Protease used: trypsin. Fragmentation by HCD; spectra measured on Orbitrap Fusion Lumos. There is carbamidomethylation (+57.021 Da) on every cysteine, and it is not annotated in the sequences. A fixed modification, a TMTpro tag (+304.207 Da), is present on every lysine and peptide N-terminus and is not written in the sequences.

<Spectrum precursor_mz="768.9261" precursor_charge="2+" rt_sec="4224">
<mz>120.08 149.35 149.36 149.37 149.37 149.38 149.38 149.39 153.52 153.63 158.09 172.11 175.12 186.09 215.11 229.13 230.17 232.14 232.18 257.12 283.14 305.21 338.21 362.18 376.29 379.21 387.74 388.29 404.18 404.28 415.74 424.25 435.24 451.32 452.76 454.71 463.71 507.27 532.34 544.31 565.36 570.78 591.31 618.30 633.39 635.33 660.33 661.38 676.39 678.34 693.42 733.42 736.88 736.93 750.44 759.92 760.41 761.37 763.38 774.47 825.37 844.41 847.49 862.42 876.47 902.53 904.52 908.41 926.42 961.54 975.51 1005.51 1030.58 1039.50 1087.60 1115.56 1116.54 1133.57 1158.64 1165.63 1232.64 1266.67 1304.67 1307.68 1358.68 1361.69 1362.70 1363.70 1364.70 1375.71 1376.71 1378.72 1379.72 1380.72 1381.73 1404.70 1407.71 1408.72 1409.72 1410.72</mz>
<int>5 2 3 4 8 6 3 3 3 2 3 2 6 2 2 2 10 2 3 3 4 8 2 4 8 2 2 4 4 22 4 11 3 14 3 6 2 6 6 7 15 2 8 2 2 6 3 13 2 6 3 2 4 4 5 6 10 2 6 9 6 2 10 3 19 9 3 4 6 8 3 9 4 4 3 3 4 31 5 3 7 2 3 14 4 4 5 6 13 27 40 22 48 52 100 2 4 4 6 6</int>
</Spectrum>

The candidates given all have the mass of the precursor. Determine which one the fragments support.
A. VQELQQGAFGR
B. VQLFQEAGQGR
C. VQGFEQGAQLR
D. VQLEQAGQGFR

VQELQQGAFGR, listed as A.

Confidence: secure, 99%
Fragment annotation: y1 175.12 | y2 232.14 | y3 379.21 | y5 507.27 | y6 635.33 | y7 763.38 | y8 876.47 | y9 1005.51 | y10 1133.57 | b1 404.28 | b2 532.34 | b3 661.38 | b4 774.47 | b5 902.53 | b6 1030.58 | b7 1087.60 | b8 1158.64 | y1-NH3 158.09 | y2-NH3 215.11 | y3-NH3 362.18 | y6-NH3 618.30 | y10-H2O 1115.56 | y10-NH3 1116.54 | a1 376.29 | a3 633.39 | p-H2O^2 759.92 | p-NH3^2 760.41 | int. QGA 257.12 | F immonium 120.08 | tag ion 305.21